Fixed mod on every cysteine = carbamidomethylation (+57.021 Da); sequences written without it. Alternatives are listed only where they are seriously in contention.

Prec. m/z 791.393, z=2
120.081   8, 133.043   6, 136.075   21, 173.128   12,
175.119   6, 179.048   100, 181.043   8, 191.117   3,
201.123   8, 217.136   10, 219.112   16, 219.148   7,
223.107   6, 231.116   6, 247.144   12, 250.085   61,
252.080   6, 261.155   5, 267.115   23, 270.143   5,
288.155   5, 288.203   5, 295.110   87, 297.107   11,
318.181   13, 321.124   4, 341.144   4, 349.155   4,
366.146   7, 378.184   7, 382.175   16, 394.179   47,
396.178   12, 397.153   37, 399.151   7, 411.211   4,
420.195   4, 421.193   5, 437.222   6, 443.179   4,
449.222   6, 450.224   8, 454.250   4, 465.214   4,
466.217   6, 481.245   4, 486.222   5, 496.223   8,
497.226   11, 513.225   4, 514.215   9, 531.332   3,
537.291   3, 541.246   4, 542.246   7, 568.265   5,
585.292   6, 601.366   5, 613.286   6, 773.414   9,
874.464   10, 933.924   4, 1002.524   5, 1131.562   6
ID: SLSYEQTGDLAEIR
Match probability: 90%
Lower-ranked matches: n/a
Formula: C67H108N18O26
Calculated mass: 1580.7682 Da
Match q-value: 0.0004
Peptide ends: one end was not made by the enzyme
Order taken from the database: S1-L2, G8-D9, L10-E12
Fragment matches:
* 136.075 = immonium Y
* 173.128 = a(2)
* 175.119 = y(1)
* 201.123 = b(2)
* 270.143 = b(3)-H2O
* 288.155 = b(3)
* 288.203 = y(2)
* 601.366 = y(5)
* 773.414 = y(7)
* 874.464 = y(8)
* 1002.524 = y(9)
* 1131.562 = y(10)

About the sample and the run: The analysed material came from Arabidopsis thaliana. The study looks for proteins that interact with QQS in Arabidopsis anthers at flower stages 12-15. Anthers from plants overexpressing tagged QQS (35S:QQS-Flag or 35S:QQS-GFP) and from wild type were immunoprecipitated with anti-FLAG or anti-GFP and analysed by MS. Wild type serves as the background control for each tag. Conditions of this sample: material: anthers; time: flower stage 12-15; genotype: QQS overexpression (35S:QQS-GFP); extract: anti-GFP immunoprecipitation. The protease here was trypsin. Acquisition details: instrument LTQ, fragmentation HCD.